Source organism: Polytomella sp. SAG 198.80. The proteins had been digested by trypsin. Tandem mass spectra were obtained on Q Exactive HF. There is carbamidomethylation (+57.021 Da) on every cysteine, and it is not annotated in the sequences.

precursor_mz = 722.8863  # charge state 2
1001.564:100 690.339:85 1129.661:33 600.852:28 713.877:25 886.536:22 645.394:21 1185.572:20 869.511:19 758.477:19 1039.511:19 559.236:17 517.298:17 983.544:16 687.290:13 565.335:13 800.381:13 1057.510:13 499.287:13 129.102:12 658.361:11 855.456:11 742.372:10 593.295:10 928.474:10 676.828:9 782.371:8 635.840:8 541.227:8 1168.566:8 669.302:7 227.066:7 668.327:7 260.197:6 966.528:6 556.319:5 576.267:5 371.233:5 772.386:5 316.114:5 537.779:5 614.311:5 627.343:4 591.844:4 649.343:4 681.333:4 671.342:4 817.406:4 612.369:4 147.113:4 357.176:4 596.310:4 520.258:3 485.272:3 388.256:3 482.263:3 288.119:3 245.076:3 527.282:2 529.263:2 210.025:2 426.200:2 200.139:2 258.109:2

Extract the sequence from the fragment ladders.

The precursor is at m/z 722.8863, its charge is 2+, and its neutral mass is 1443.758 Da.

The y ladder begins at 19.018 (water plus a proton) and is read from the C-terminus:
y1 147.113: +128.095 = K
y2 260.197: +113.084 = L/I
y3 388.256: +128.059 = Q
y4 517.298: +129.042 = E
y5 645.394: +128.096 = K
y6 758.477: +113.083 = L/I
y7 886.536: +128.059 = Q
y8 1001.564: +115.028 = D
y9 1129.661: +128.097 = K
Taking the last y ion from MH+ leaves 315.10 = a mass that would fit E + W

b ladder, read from the N-terminal end, beginning with a proton (1.007):
b2 245.076: +244.069 = a mass that would fit D + E, or M(+15.99) + P
b3 316.114: +71.038 = A
b5 559.236: +243.122 = a mass that would fit D + K, or R + S
b6 687.290: +128.054 = Q
b7 800.381: +113.091 = L/I
b8 928.474: +128.093 = K
b9 1057.510: +129.036 = E
b10 1185.572: +128.062 = Q
Whole peptide (MH+, less water) minus the last b ion: 241.18 = a mass that would fit K + L/I

These steps get as far as [gap 244.069]AKDQLKEQLK, leaving the gaps open. Mass does not tell L from I, so L stands for either.

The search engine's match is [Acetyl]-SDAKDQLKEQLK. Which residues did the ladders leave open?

244.069 Da is [Acetyl]-SD, whose residues add up to 244.070.
Whole peptide: calculated 1443.757 Da, measured 1443.758.

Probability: 0.99
Matched peaks: 129.102 -> y1-H2O+, 147.113 -> y1+, 200.139 -> int. AK, 227.066 -> b2-H2O+, 245.076 -> b2+, 258.109 -> int. EQ, 260.197 -> y2+, 288.119 -> a3+, 316.114 -> b3+, 357.176 -> int. DQL, 371.233 -> y3-NH3+, 388.256 -> y3+, 426.200 -> b4-H2O+, 485.272 -> int. KDQL, 499.287 -> y4-H2O+, 517.298 -> y4+, 520.258 -> b9-H2O++, 529.263 -> b9++, 541.227 -> b5-H2O+, 559.236 -> b5+, 565.335 -> y9++, 591.844 -> y10-H2O++, 593.295 -> b10++, 600.852 -> y10++, 645.394 -> y5+, 658.361 -> y11++, 687.290 -> b6+, 713.877 -> parent-H2O++, 758.477 -> y6+, 772.386 -> a7+, 782.371 -> b7-H2O+, 800.381 -> b7+, 869.511 -> y7-NH3+, 886.536 -> y7+, 928.474 -> b8+, 983.544 -> y8-H2O+, 1001.564 -> y8+, 1039.511 -> b9-H2O+, 1057.510 -> b9+, 1129.661 -> y9+, 1185.572 -> b10+